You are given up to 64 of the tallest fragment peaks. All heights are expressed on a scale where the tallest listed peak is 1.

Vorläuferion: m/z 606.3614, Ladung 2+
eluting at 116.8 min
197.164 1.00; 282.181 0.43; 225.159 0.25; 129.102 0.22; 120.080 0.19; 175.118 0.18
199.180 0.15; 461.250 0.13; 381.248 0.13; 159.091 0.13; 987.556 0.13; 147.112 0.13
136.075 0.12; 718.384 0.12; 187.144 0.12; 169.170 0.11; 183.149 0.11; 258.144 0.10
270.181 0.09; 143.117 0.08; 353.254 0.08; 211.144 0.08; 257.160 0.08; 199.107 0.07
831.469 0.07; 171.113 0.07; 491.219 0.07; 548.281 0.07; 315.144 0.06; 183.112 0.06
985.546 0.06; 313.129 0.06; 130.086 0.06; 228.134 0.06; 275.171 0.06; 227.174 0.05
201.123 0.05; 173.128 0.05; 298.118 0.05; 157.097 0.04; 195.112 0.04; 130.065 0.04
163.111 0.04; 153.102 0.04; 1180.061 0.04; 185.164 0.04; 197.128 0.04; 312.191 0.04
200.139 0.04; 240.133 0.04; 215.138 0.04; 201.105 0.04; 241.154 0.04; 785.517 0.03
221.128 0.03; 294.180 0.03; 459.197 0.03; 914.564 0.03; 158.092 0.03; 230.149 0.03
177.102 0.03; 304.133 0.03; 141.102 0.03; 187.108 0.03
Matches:
1) [+26.0157]-VVGVLLGSWQK (prob. 85%)
2) another sequence or form (prob. 15%)
Mods: an acetaldehyde adduct on the N-terminus; Calculated monoisotopic mass: 1210.7074 Da; Error: +0.7 ppm; Share of listed intensity explained: 63%; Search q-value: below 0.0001; Protein match: 26S proteasome non-ATPase regulatory subunit 7 (PSMD7, P51665); Observed mass: 1210.708 Da
Assigned peaks: {"197.164": "a2", "282.181": "b3", "225.159": "b2", "129.102": "y1-H2O", "199.180": "int LL-CO", "461.250": "y3", "381.248": "b4", "159.091": "W immonium", "987.556": "y9", "147.112": "y1", "718.384": "y6", "258.144": "y2-NH3", "270.181": "int GVL", "143.117": "int LG-CO", "353.254": "a4", "257.160": "y2-H2O", "831.469": "y7", "171.113": "int LG", "548.281": "y4", "315.144": "int WQ", "130.086": "y1-NH3", "275.171": "y2", "227.174": "int LL", "157.097": "int VG", "459.197": "int GSWQ"}

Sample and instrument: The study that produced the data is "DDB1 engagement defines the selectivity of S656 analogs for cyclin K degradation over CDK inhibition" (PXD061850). The biological source of the sample is Homo sapiens. Recorded for this sample: strain: OCI-AML5; material: cells. The enzyme used for digestion was trypsin. The measurements used Q Exactive HF as the mass spectrometer and HCD for fragmentation.